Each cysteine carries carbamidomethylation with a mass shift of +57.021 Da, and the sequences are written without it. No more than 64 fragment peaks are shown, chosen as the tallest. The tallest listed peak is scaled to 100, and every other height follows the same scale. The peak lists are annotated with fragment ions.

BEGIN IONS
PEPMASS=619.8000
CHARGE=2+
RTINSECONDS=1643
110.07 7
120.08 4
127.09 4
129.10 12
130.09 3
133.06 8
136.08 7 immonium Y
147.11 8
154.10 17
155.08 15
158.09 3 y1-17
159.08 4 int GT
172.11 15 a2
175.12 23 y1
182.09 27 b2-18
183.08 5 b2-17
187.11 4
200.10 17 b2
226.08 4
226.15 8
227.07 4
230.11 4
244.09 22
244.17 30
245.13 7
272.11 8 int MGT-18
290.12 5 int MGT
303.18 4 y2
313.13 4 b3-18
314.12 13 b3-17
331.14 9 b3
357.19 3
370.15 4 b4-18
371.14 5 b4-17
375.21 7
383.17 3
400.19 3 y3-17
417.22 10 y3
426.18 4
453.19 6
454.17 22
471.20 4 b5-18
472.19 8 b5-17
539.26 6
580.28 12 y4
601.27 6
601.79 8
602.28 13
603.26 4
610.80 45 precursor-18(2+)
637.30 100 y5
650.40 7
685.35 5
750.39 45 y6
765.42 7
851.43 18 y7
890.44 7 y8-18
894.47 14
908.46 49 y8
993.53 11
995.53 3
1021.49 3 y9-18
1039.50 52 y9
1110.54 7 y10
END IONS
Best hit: QAMGTIGYNQR (99%)
Mods: none | Molecular formula: C51H83N17O17S | Calculated monoisotopic mass: 1237.5874 Da | Error: -1.5 ppm | Taxon: Homo sapiens | Neutral mass: 1237.585 Da | Order not fixed by the main ion series: none

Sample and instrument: In terms of species, the sample is from Homo sapiens. The sample was digested using trypsin. Frag. method: HCD.